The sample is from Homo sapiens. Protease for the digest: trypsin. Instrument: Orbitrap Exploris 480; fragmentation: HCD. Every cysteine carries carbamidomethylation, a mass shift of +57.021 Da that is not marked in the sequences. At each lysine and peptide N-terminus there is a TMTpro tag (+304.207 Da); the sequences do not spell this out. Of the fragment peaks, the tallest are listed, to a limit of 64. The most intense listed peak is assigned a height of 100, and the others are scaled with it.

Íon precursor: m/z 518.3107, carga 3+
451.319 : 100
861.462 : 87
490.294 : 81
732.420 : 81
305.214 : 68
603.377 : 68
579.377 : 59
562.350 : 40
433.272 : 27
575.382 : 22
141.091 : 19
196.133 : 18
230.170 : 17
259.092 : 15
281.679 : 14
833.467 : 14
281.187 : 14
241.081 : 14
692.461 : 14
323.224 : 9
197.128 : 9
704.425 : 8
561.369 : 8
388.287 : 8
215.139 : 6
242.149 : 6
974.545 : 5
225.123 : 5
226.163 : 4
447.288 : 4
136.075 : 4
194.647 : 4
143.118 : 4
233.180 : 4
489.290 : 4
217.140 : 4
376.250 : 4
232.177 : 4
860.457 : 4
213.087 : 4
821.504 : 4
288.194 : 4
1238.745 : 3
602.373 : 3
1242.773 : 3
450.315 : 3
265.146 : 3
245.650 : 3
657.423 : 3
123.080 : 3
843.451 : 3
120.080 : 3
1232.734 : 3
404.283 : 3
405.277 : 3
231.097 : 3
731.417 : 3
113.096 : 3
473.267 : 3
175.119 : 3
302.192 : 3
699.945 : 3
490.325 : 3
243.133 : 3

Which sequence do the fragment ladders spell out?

Precursor at m/z 518.3107 and 3+, hence neutral mass 1551.910 Da.

The y ladder begins at 19.018 (water plus a proton) and is read from the C-terminus:
y1 451.319: +432.301 = K(+304.21)
y2 579.377: +128.058 = Q
y3 692.461: +113.084 = L/I
y4 821.504: +129.043 = E
Remaining mass between the last y ion and MH+: 731.41 = a stretch that the mass alone does not identify

The b series is read from the N-terminus and starts from a proton (1.007):
b1 433.272: +432.265 = Q with the terminal +304.21
b2 490.294: +57.022 = G
b3 603.377: +113.083 = L/I
b4 732.420: +129.043 = E
b5 861.462: +129.042 = E
b6 974.545: +113.083 = L/I
The gap from the last b ion to the whole peptide (MH+, less water) is 560.36, which corresponds to perhaps K(+304.21) + Q (order unknown)

The spectrum matches QGLEELQK, whose calculated mass is 1551.912 Da. The steps do not tell L from I, so the letters chosen there are not shown by the ladders.

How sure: firm
Peak labels: 215.139 (internal LE-CO), 225.123 (internal LE-H2O), 226.163 (y1++), 231.097 (internal EE-CO), 241.081 (internal EE-H2O), 242.149 (internal LQ), 243.133 (internal LE), 259.092 (internal EE), 281.679 (y2-NH3++), 305.214 (tag ion), 405.277 (a1), 433.272 (b1), 451.319 (y1), 473.267 (b2-NH3), 490.294 (b2), 561.369 (y2-H2O), 562.350 (y2-NH3), 575.382 (a3), 579.377 (y2), 603.377 (b3), 692.461 (y3), 704.425 (a4), 732.420 (b4), 821.504 (y4), 833.467 (a5), 843.451 (b5-H2O), 861.462 (b5), 974.545 (b6)